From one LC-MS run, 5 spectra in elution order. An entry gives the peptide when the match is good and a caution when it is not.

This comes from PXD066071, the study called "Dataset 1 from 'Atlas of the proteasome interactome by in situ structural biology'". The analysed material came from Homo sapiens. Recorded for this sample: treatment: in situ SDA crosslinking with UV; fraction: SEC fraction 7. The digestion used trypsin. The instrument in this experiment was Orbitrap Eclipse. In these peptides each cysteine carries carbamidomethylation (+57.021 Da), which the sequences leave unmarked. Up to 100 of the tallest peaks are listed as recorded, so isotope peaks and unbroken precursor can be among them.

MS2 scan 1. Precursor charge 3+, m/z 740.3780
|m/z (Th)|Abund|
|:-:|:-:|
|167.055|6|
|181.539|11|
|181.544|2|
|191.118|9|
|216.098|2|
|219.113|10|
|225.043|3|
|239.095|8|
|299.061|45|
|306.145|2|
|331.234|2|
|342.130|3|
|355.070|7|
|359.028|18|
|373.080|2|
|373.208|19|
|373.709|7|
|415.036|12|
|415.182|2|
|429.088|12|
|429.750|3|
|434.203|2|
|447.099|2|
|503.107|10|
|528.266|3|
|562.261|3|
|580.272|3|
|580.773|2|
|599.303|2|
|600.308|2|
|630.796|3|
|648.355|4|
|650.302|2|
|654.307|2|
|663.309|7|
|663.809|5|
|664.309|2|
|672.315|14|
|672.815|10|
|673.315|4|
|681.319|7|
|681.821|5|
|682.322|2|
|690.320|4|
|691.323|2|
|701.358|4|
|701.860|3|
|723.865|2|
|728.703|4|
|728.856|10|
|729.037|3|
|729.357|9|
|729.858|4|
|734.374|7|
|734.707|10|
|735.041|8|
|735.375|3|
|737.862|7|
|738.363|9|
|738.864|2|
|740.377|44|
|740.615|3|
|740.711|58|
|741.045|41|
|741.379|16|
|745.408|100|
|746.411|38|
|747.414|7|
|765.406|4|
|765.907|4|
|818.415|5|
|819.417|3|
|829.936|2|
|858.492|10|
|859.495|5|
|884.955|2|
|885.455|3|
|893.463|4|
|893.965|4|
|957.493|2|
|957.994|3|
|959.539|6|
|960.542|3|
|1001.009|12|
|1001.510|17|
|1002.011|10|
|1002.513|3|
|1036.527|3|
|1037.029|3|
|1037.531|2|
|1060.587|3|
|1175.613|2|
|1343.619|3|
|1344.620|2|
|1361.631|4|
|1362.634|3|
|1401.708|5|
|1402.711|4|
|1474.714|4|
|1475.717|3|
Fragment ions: nothing assigned
Possible peptides: not identified

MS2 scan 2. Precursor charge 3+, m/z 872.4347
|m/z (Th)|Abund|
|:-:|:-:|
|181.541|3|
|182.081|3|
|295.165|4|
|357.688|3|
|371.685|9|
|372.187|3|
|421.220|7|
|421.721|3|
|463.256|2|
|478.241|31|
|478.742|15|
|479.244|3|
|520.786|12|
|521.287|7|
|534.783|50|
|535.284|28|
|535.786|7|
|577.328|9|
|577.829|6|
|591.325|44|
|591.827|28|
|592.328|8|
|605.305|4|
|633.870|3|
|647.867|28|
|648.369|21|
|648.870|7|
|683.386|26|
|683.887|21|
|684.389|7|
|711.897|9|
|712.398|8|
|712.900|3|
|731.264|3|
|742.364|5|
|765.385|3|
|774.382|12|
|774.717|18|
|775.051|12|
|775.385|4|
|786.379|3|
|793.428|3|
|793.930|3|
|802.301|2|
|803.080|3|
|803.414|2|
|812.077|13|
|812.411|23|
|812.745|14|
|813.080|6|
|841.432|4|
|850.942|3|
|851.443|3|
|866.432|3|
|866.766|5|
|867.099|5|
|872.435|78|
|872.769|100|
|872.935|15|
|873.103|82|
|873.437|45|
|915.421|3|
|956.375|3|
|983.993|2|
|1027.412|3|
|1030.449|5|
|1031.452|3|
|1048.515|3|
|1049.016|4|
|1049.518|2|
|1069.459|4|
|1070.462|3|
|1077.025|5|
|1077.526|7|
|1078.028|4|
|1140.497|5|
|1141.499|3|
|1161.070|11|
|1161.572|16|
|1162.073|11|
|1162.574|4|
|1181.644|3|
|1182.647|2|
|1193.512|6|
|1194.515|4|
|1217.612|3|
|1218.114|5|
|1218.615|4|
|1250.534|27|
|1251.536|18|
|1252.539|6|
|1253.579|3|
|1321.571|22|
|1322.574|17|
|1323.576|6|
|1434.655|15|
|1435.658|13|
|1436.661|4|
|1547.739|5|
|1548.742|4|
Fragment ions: nothing assigned
Possible peptides: unassigned

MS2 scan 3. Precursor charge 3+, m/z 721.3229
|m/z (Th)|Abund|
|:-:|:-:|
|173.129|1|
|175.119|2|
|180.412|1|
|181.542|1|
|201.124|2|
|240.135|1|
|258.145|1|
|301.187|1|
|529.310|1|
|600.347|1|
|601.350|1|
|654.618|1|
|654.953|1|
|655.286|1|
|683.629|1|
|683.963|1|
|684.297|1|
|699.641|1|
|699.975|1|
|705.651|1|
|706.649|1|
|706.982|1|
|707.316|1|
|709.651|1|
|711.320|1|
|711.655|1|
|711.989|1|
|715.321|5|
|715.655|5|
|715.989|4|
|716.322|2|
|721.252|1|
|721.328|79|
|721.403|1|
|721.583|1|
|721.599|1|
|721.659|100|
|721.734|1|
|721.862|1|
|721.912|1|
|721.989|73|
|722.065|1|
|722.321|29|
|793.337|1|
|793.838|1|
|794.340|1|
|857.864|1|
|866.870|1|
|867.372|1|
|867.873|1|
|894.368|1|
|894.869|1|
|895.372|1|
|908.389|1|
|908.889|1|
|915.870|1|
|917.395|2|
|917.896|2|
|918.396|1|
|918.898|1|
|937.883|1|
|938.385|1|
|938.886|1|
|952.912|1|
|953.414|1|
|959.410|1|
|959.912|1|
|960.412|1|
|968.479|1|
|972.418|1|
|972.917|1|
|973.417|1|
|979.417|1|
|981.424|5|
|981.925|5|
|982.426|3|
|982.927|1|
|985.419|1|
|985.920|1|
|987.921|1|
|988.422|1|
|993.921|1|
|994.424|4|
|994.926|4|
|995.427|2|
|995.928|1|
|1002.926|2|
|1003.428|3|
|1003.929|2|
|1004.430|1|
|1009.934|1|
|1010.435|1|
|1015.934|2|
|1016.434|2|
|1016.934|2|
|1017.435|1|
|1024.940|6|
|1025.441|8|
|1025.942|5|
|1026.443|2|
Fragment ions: nothing assigned
Possible peptides: unidentified

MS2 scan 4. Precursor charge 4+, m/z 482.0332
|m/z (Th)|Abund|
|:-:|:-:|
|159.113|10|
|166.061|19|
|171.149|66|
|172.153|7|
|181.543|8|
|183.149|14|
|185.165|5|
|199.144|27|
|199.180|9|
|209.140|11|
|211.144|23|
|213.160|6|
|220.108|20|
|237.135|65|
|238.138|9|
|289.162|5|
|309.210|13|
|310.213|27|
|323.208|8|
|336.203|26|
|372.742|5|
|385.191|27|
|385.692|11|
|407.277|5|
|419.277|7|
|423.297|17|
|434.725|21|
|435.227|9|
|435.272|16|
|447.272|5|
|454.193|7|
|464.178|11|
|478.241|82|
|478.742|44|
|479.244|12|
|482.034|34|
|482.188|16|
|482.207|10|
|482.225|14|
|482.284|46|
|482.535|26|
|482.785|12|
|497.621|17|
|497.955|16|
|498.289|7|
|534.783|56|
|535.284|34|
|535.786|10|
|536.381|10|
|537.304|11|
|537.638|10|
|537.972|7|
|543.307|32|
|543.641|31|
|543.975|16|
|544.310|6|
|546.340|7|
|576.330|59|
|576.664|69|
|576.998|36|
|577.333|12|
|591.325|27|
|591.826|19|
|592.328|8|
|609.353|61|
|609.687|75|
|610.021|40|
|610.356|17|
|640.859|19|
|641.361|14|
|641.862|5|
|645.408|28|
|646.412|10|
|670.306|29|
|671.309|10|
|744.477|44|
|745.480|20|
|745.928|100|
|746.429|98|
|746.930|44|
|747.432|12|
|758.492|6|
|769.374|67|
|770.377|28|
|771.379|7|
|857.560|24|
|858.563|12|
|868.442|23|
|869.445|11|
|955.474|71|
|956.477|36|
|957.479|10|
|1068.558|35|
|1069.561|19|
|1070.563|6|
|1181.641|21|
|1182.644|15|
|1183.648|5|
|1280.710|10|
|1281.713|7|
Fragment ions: nothing assigned
Possible peptides: none found

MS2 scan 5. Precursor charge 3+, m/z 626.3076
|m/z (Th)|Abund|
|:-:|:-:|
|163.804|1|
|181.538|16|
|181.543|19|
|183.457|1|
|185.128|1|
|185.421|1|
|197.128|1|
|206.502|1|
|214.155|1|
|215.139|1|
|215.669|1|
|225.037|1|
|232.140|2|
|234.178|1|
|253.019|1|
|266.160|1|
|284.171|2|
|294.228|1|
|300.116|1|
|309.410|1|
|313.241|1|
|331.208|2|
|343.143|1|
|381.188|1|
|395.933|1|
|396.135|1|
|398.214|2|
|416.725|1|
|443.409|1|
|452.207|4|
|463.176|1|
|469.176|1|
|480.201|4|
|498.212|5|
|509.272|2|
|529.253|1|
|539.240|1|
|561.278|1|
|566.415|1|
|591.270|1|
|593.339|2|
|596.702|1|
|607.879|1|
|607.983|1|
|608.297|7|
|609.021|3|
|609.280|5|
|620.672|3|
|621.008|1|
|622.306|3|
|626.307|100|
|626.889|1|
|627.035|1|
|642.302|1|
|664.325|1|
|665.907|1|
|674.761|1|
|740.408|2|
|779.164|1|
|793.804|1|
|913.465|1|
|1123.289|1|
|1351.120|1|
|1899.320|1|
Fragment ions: nothing assigned
Possible peptides: unknown